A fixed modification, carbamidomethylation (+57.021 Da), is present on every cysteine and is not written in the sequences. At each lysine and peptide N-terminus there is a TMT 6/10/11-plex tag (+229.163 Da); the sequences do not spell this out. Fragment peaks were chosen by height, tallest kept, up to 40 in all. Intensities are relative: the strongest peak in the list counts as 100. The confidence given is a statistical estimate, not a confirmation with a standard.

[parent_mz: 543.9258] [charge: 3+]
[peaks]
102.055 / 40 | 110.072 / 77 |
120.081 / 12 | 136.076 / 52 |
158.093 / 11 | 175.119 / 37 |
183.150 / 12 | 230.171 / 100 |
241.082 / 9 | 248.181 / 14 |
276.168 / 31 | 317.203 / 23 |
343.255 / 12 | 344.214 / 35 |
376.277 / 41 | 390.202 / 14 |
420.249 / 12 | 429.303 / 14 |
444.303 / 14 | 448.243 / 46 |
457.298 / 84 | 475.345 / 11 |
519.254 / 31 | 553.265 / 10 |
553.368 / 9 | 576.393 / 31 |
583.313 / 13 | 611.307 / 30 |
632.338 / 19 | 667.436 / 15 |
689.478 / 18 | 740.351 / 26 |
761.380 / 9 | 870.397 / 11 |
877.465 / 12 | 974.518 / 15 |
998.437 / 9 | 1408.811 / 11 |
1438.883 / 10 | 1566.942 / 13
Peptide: SMYEEEINETR 99%
Modified residues: only the fixed ones | Chemical formula: C65[13C]4H109N16[15N]O26S | Calculated mass: 1628.7555 Da | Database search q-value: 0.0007 | Organism: Homo sapiens | Order taken from the database: N8-E9
Marked peaks:
Imm-E	102.055
Imm-Y	136.076
y1-NH3	158.093
y1	175.119
cleaved tag	230.171
y2	276.168
b1	317.203
a2	420.249
b2	448.243
y4	519.254
a3	583.313
b3	611.307
y5	632.338
b4	740.351
y6	761.380
b6	998.437

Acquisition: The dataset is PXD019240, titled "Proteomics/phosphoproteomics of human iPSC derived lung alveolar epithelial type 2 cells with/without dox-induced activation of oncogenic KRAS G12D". Species: Homo sapiens. Recorded for this sample: strain: iPSC line with NKX2-1 GFP and SFTPC tdTomato reporters; material: iPSC-derived alveolar epithelial type 2 cells; genotype: doxycycline-inducible KRAS G12D in AAVS1; extract: whole proteome; tmt mix: doxycycline vs vehicle. Cleaved with trypsin. Measurements were performed with Q Exactive HF-X as the instrument. The peak lists were processed by MaxQuant, which moves fragments of known charge to their 1+ m/z.